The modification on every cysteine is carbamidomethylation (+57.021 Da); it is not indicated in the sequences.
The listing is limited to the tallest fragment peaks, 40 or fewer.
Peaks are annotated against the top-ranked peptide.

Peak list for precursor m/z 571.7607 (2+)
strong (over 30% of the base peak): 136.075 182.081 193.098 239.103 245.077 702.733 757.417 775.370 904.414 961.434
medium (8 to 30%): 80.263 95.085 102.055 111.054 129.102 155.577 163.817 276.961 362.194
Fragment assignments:
y1 +Y	182.081
y2 +G	239.103
b7	775.370
b8 +E	904.414
b9 +G	961.434
immonium E	102.055
immonium Y	136.075
Putative IDs:
#1 FRPDTASEGY (probable, 90%)
Elemental formula: C50H71N13O18; Calculated mass: 1141.5040 Da; Share of listed intensity explained: 56%; Cleavages seen: 3 of 9; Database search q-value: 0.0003

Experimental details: Species of origin: Salmonella enterica subsp. enterica serovar Typhimurium str. 14028S. The sample: strain: 14028s (NCTC 12023); genotype: wild type; material: whole cell lysate; treatment: growth temperature 20 °C; medium: LB medium. enzyme=trypsin. Instrument: Q Exactive.